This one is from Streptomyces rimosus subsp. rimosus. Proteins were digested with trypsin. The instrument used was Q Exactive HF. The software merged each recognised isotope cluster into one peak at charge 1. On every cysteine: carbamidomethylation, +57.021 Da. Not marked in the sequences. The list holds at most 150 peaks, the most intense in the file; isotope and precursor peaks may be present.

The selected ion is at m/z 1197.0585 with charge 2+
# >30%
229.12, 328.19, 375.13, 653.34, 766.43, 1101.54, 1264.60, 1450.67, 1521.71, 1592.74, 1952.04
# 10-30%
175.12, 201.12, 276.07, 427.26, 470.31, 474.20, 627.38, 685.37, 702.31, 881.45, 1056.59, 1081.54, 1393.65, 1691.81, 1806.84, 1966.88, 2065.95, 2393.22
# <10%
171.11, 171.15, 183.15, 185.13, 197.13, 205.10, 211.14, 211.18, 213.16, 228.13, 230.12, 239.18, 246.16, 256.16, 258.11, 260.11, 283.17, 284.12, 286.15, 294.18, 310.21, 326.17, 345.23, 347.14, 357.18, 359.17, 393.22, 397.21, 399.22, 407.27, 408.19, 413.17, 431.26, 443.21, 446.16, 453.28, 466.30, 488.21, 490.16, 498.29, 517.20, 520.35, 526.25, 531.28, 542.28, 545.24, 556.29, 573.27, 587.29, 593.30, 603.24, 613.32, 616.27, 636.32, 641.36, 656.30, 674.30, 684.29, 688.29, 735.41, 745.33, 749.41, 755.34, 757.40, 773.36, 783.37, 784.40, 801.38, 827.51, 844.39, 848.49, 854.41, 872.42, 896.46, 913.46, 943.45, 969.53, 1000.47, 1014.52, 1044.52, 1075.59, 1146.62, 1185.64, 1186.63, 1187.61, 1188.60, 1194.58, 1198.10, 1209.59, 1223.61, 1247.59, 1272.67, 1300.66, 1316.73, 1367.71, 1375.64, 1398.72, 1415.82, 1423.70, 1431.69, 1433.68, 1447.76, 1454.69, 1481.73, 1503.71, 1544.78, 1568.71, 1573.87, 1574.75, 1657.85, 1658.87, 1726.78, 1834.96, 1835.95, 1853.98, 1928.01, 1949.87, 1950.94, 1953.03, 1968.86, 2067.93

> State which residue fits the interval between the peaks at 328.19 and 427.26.
The two peaks differ by 99.07; this matches valine (V), residue mass 99.07.

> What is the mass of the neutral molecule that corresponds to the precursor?
Taking the proton mass 1.00728 off the m/z and then multiplying by 2 gives 2392.102 Da.

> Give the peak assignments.
y1 +R = 175.12 | y2 +A = 246.16 | y3 +F = 393.22 | y4 +Y = 556.29 | y5 +P = 653.34 | y6 +L = 766.43 | y7 +D = 881.45 | y8 +Y = 1044.52 | y9 +G = 1101.54 | y10 +Y = 1264.60 | y11 +E = 1393.65 | y12 +G = 1450.67 | y13 +A = 1521.71 | y14 +A = 1592.74 | y15 +V = 1691.81 | y16 +D = 1806.84 | y17 +C = 1966.88 | y18 +V = 2065.95 | b2 +DL = 229.12 | b3 +V = 328.19 | b4 +V = 427.26 | b5 +C = 587.29 | b6 +D = 702.31 | b7 +V = 801.38 | b8 +A = 872.42 | b9 +A = 943.45 | b10 +G = 1000.47 | y5-NH3 = 636.32 | y6-NH3 = 749.41 | y11-H2O = 1375.64 | y13-H2O = 1503.71 | b7-H2O = 783.37 | b8-H2O = 854.41 | a2 = 201.12 | internal-VA = 171.11 | internal-LP-CO = 183.15 | internal-LP = 211.14 | internal-LV = 213.16 | internal-AGE = 258.11 | internal-VC = 260.11 | internal-CD = 276.07 | internal-DLP = 326.17 | internal-DVAA = 357.18 | internal-VVC = 359.17 | internal-VCD = 375.13 | internal-PYF = 408.19 | internal-VVCD = 474.20 | b2 iso1 = 230.12

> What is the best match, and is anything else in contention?
DLVVCDVAAGEYGYDLPYFAR
Certainty: near certain, 99%